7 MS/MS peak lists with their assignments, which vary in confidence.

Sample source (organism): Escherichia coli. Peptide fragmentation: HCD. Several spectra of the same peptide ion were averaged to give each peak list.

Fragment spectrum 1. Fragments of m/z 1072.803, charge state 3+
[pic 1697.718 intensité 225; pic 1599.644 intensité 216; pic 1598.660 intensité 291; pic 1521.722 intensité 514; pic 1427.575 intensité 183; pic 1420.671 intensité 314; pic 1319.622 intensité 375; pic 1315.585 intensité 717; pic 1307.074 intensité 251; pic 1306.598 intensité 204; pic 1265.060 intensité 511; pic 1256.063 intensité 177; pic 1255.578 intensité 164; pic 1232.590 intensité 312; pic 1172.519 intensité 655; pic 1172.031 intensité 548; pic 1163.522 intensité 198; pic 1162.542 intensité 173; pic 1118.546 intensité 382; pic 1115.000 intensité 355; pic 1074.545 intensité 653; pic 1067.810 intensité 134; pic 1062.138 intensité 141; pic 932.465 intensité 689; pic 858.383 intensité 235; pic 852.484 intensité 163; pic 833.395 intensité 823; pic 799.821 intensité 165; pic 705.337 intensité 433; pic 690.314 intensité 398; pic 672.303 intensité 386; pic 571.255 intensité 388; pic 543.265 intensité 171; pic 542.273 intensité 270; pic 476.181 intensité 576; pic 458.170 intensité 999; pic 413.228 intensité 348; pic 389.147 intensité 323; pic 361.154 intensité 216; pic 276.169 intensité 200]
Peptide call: QN(+0.98)YSLTWN(+0.98)GGWDN(+0.98)GVTTSNWVQYEHTR, probability 90%
Modifications: deamidation on N2, deamidation on N8 and deamidation on N13
Peak labels: 833.395 [y6], 932.465 [y7], 476.181 [b4-H2O], 1521.722 [y12], 705.337 [y5], 690.314 [b6-H2O], 1118.546 [y8], 1319.622 [y10], 413.228 [y3], 389.147 [b3-H2O], 1420.671 [y11], 1232.590 [y9], 542.273 [y4], 276.169 [y2]

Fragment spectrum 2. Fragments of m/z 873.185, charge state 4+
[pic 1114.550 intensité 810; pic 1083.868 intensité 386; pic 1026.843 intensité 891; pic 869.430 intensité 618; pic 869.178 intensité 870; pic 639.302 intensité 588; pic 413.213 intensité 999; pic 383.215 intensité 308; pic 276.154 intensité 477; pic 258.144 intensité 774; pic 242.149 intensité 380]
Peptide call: QLSFFWRPEEVDVSRDRIDYQALPEHEK, probability 60%; another sequence or form, probability 40%
Peak labels: 413.213 [y3], 1114.550 [y9], 258.144 [y2-H2O], 639.302 [y5], 276.154 [y2], 242.149 [b2]

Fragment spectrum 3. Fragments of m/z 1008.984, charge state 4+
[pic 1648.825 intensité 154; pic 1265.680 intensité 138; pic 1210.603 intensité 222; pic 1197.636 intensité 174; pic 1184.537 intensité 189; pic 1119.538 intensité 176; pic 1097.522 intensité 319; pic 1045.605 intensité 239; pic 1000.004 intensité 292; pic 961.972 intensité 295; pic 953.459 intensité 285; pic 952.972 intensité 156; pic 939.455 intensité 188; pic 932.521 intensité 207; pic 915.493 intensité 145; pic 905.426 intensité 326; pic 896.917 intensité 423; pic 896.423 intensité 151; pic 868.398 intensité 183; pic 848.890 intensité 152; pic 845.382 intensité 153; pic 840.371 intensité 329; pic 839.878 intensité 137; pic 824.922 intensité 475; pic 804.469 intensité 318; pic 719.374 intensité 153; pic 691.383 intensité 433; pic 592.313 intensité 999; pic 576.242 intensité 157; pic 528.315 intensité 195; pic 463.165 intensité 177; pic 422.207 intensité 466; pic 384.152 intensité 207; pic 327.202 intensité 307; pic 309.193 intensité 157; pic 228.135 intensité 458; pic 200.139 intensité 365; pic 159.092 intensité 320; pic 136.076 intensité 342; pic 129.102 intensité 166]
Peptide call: QVVPDYEHLHDAYELLWEM(+15.99)PGNDGYLQLVGIM(+15.99)QK, probability 90%
Modifications: oxidation on M19 and oxidation on M32
Source protein: Ribonucleoside-diphosphate reductase 1 subunit alpha (nrdA, P00452)
Peak labels: 592.313 [y5], 824.922 [y15++], 422.207 [y3], 228.135 [b2], 691.383 [y6], 896.917 [b15-NH3++], 200.139 [a2], 136.076 [Imm-Y], 840.371 [b14-NH3++], 905.426 [b15++], 159.092 [Imm-W], 804.469 [y7], 327.202 [b3], 961.972 [b16++], 953.459 [b16-NH3++], 1045.605 [y9], 932.521 [y8], 384.152 [internal PGND], 528.315 [y5-CH4SO], 1184.537 [b19-NH3++], 463.165 [internal WEM(+15.99)], 1119.538 [b18++], 129.102 [y1-H2O], 309.193 [b3-H2O], 576.242 [internal LWEM(+15.99)], 952.972 [b16-H2O++], 1648.825 [y15], 848.890 [b14++], 896.423 [b15-H2O++], 915.493 [y8-NH3], 1265.680 [y11], 839.878 [b14-H2O++]

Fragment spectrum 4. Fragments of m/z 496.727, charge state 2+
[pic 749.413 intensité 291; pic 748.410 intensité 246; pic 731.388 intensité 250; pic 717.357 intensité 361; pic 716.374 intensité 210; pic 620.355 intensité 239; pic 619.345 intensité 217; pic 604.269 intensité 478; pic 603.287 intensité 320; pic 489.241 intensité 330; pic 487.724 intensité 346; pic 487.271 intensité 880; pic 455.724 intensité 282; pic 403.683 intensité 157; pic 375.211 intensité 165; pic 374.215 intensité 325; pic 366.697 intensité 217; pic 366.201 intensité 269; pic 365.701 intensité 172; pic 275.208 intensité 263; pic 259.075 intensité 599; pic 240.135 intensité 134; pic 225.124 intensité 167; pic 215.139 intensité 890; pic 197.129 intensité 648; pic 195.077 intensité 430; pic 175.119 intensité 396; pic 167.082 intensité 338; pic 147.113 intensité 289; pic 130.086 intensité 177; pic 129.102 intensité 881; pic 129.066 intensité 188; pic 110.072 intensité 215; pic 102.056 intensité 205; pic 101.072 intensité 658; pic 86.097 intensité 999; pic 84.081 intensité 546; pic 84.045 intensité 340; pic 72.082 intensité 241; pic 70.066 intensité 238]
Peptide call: QM(+15.99)LN(+0.98)N(+0.98)AQR, probability 99%
Modifications: oxidation on M2, deamidation on N4 and deamidation on N5
Source protein: D-tagatose-1,6-bisphosphate aldolase subunit GatY (gatY, P0C8J6)
Peak labels: 86.097 [Imm-L/I], 101.072 [a1], 259.075 [b2-NH3], 604.269 [y5], 175.119 [y1], 717.357 [y6], 487.724 [p-H2O++], 84.045 [Imm-Q-NH3], 489.241 [y4], 374.215 [y3]

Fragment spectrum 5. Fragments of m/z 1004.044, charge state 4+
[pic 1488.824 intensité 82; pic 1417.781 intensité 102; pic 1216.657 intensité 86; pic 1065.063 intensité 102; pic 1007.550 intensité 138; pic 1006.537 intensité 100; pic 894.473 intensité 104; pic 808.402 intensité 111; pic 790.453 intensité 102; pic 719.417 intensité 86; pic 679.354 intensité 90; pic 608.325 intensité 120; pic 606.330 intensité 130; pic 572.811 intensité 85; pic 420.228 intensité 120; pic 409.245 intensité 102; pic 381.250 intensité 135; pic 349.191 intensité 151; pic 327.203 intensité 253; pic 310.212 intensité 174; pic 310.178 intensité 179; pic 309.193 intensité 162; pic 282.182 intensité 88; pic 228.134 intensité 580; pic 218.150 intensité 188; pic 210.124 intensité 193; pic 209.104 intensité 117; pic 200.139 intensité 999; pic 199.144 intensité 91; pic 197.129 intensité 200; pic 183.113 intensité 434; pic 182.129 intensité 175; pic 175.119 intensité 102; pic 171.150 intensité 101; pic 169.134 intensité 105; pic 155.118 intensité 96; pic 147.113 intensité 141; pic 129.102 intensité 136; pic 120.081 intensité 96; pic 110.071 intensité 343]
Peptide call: QVVVETAANLHAPVIIAGTPGTFTHAGTENLLALVSAMAK, probability 90%
Modifications: none
Source protein: D-tagatose-1,6-bisphosphate aldolase subunit GatY (gatY, P0C8J6)
Peak labels: 200.139 [a2], 228.134 [b2], 110.071 [Imm-H], 327.203 [b3], 197.129 [internal PV], 210.124 [b2-H2O], 218.150 [y2], 310.178 [b3-NH3], 310.212 [internal PVI], 309.193 [b3-H2O], 349.191 [y3], 147.113 [y1], 1007.550 [b10-H2O], 129.102 [y1-H2O], 381.250 [internal APVI], 606.330 [y6], 420.228 [y4], 608.325 [b12-H2O++], 209.104 [internal HA], 169.134 [internal PV-CO], 894.473 [b9-H2O], 1065.063 [y21++], 409.245 [b4-NH3], 790.453 [y8], 1417.781 [y14], 171.150 [internal VV-CO], 120.081 [Imm-F], 199.144 [internal VV], 719.417 [y7], 572.811 [b11-H2O++], 1488.824 [y15]

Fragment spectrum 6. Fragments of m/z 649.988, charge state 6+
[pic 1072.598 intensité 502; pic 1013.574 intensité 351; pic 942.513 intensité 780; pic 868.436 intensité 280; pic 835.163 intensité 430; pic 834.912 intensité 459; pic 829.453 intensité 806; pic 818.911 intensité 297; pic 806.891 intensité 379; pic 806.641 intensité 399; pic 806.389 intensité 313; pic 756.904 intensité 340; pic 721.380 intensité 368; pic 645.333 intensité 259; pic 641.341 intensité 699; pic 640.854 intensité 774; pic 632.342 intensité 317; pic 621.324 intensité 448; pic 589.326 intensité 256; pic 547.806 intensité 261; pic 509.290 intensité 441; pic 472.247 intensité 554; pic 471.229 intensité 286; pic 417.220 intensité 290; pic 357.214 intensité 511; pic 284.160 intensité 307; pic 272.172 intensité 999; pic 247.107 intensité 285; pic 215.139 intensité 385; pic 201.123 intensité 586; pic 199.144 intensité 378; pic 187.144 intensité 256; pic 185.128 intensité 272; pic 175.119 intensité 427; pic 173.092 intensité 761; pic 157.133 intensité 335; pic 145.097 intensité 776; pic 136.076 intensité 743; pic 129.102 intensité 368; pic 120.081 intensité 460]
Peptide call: Q(-17.03)YITALNIIHYM(+15.99)HDKYSYEASLM(+15.99)ALHDRDVIR, probability 60%; another sequence or form, probability 40%
Peak labels: 136.076 [Imm-Y], 621.324 [y10++], 175.119 [y1], 721.380 [y12++], 1013.574 [b9], 756.904 [y13++], 471.229 [b4-H2O], 247.107 [a2], 547.806 [y9++], 589.326 [y10-CH4SO++]

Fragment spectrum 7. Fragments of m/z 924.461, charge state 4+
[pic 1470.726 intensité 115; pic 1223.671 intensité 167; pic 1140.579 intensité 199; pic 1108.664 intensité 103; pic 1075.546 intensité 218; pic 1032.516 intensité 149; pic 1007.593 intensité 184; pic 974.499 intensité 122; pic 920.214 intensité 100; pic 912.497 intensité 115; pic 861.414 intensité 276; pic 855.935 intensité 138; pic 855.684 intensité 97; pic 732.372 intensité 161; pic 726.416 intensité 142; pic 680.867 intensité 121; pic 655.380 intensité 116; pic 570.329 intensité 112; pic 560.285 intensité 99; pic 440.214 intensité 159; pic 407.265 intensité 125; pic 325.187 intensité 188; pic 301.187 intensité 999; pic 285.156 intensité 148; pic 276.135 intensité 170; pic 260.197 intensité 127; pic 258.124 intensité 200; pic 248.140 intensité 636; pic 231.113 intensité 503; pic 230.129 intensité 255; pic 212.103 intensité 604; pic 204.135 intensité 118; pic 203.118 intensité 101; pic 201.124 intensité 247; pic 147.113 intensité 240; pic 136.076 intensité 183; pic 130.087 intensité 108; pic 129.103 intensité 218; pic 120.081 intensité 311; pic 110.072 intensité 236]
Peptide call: QFPNIDN(+0.98)AYMELGTNRADAVLHDTPNILYFIK, probability 30%; QFPN(+0.98)IDNAYMELGTNRADAVLHDTPNILYFIK, probability 30%; QFPNIDNAYMELGTN(+0.98)RADAVLHDTPNILYFIK, probability 25%
The doubt is over which residue is modified.
Source protein: Glutamine-binding periplasmic protein (glnH, P0AEQ3)
Peak labels, taking the likeliest candidate: 248.140 [a2], 212.103 [internal PN], 120.081 [Imm-F], 147.113 [y1], 110.072 [Imm-H], 129.103 [y1-H2O], 258.124 [b2-H2O], 1140.579 [y30+++], 325.187 [internal PNI], 1007.593 [y8], 136.076 [Imm-Y], 276.135 [b2], 1223.671 [y10], 440.214 [internal PNID], 1032.516 [y27+++], 855.935 [y30++++ isotope], 260.197 [y2], 407.265 [y3], 680.867 [y11++], 204.135 [y3++], 570.329 [y4], 130.087 [y1-NH3], 920.214 [p-NH3++++], 855.684 [y30++++]